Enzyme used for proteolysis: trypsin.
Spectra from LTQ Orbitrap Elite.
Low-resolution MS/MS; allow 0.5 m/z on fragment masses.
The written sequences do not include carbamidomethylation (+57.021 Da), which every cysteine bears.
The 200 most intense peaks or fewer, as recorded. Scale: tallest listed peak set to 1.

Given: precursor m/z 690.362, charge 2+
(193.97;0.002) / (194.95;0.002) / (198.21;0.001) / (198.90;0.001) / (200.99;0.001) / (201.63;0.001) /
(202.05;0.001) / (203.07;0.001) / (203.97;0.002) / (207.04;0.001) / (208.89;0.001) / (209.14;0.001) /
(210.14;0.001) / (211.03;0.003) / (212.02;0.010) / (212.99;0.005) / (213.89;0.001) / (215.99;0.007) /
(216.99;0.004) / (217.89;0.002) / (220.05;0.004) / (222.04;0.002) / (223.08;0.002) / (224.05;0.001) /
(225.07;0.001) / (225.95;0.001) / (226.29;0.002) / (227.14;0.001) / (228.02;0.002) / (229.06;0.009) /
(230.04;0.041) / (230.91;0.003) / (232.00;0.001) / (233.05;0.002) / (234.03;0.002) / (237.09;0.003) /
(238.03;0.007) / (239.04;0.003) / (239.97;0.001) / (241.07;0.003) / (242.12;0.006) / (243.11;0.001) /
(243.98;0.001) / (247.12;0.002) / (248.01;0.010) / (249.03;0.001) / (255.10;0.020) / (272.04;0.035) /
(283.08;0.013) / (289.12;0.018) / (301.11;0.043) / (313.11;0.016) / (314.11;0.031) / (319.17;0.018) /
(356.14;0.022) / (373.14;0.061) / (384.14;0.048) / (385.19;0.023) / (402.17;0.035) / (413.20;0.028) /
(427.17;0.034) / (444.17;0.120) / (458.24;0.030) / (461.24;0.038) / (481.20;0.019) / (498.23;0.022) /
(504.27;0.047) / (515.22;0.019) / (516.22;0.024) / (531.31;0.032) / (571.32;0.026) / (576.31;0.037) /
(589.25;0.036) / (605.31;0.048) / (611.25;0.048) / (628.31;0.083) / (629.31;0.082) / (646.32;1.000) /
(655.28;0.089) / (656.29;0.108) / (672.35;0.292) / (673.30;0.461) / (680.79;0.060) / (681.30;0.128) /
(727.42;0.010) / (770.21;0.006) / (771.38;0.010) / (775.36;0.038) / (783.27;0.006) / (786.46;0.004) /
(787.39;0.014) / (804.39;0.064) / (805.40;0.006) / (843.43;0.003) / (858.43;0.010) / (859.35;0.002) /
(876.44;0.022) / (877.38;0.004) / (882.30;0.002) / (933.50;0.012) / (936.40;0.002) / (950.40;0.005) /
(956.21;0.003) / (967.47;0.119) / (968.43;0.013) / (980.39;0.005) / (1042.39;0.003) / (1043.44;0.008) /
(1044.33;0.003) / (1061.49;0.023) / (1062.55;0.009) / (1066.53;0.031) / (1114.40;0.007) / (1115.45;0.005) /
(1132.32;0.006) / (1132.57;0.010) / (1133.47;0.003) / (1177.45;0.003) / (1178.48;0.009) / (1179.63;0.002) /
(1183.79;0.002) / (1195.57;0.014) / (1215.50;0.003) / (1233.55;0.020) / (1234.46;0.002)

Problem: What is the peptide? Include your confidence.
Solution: LAEVYQATGQATK
P(correct): 0.99
Not ruled out: none in contention

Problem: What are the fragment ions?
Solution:
* 504.27 = y5
* 605.31 = y6
* 804.39 = y8
* 967.47 = y9
* 1066.53 = y10
* 314.11 = b3
* 413.20 = b4
* 576.31 = b5
* 775.36 = b7
* 876.44 = b8
* 1061.49 = b10
* 1233.55 = b12
* 230.04 = y2-H2O
* 301.11 = y3-H2O
* 589.25 = y11-H2O 2+
* 681.30 = parent-H2O 2+
* 805.40 = y8 13C
* 877.38 = b8 13C
* 968.43 = y9 13C
* 1062.55 = b10 13C
* 1234.46 = b12 13C

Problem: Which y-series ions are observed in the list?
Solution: y5, y6, y8, y9 and y10.

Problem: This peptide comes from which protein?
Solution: Cell division coordinator CpoB (cpoB, A0A1E7YUB1), residues 234 to 246.

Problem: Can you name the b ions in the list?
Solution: b3, b4, b5, b7, b8, b10 and b12.

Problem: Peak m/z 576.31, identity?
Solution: The signal at m/z 576.31 is annotated b5: the first 5 residues (LAEVY), charge 1+.